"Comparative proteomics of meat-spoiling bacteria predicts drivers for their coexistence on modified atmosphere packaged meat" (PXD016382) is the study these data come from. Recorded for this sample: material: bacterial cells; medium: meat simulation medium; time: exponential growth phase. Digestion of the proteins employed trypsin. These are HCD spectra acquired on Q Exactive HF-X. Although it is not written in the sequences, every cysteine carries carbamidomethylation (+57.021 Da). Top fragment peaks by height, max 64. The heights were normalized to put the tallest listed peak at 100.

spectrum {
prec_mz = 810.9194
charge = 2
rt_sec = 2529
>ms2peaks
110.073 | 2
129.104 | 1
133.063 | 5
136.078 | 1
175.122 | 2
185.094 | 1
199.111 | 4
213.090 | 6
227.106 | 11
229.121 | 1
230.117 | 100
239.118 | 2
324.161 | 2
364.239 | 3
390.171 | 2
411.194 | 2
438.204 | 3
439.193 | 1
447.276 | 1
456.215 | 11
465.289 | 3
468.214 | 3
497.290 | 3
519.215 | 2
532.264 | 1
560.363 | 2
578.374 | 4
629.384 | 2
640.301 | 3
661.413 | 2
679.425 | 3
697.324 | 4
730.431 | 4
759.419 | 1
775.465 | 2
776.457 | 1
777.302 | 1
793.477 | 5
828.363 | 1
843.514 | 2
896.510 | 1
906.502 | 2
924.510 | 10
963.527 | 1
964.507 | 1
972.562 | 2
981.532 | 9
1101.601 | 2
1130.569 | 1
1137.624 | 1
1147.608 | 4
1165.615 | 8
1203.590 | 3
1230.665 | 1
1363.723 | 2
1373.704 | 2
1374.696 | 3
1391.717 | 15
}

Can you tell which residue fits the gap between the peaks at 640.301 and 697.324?
The separation is 57.023, consistent with glycine (G) at residue mass 57.021.

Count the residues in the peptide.
15 residues in total.

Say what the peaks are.
y1 at 133.063, y2 at 230.117, y4 at 456.215, y6 at 640.301, y7 at 697.324, y8 at 828.363, b3 at 364.239, b4 at 465.289, b5 at 578.374, b6 at 679.425, b8 at 924.510, b9 at 981.532, b11 at 1165.615, b13 at 1391.717, y2-17 at 213.090, y4-18 at 438.204, y4-17 at 439.193, b4-18 at 447.276, b5-18 at 560.363, b6-18 at 661.413, b8-18 at 906.502, b9-18 at 963.527, b9-17 at 964.507, b11-18 at 1147.608, b13-18 at 1373.704, b13-17 at 1374.696, a8 at 896.510, a11 at 1137.624, a13 at 1363.723, internal PS at 185.094, internal PE-28 at 199.111, internal PE at 227.106, internal HT at 239.118, internal PEP at 324.161, internal PSPE at 411.194, imm. H at 110.073

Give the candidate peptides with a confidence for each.
ILHTLTNMGPSPEPN
Certainty: confident
Other candidates: none close

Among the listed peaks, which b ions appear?
b3, b4, b5, b6, b8, b9, b11 and b13.